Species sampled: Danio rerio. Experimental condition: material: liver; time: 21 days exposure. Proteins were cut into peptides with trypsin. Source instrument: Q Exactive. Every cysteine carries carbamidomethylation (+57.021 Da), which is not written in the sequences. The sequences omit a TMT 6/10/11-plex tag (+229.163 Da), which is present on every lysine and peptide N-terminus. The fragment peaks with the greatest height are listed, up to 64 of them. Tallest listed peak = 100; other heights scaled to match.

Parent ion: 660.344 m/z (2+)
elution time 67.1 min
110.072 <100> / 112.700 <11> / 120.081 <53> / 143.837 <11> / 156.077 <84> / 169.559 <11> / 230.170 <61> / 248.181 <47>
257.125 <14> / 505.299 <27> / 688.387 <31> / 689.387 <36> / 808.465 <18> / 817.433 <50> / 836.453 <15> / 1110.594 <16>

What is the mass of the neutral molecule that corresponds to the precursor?
That works out to 1318.673 Da: (m/z − 1.00728) × 2.

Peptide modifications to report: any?
None.

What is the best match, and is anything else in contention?
#1 LMVDEFVTH (0.99)

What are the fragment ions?
  110.07 H immonium
  120.08 F immonium
  156.08 y1
  230.17 intact tag
  257.13 y2
  688.39 b4
  817.43 b5

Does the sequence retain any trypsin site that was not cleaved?
Zero.

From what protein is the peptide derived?
S-(hydroxymethyl)glutathione dehydrogenase (adh5, Q6NXA6), residues 342 to 350.

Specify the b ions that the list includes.
b4 and b5.

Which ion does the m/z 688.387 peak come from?
The signal at m/z 688.387 is annotated b4: the first 4 residues (LMVD), charge 1+.